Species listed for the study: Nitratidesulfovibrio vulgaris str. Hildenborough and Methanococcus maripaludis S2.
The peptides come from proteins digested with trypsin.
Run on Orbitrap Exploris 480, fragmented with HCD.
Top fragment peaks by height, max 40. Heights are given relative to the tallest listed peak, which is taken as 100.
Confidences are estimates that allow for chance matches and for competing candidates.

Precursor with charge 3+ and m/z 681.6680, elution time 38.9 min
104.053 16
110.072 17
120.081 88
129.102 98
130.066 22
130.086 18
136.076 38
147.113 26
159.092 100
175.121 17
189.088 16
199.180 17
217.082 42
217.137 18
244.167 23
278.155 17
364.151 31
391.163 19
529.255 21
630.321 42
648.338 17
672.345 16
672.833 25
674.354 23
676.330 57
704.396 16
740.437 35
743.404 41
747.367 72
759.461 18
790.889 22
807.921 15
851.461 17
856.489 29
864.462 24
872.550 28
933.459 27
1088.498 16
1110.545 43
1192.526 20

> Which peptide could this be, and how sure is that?
- TDFVKLFGSDWAFNHMK: firm

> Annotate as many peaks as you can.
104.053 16 imm. M
110.072 17 imm. H
120.081 88 imm. F
129.102 98 y1-H2O
130.066 22 n/a
130.086 18 y1-NH3
136.076 38 n/a
147.113 26 y1
159.092 100 imm. W
175.121 17 n/a
189.088 16 a2
199.180 17 n/a
217.082 42 b2
217.137 18 n/a
244.167 23 n/a
278.155 17 y2
364.151 31 b3
391.163 19 n/a
529.255 21 y4
630.321 42 n/a
648.338 17 n/a
672.345 16 n/a
672.833 25 n/a
674.354 23 n/a
676.330 57 y5
704.396 16 b6
740.437 35 n/a
743.404 41 n/a
747.367 72 y6
759.461 18 n/a
790.889 22 y13++
807.921 15 n/a
851.461 17 b7
856.489 29 n/a
864.462 24 n/a
872.550 28 n/a
933.459 27 n/a
1088.498 16 n/a
1110.545 43 b10
1192.526 20 y10

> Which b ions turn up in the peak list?
b2, b3, b6, b7 and b10.

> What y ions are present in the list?
y1, y2, y4, y5, y6, y10 and y13.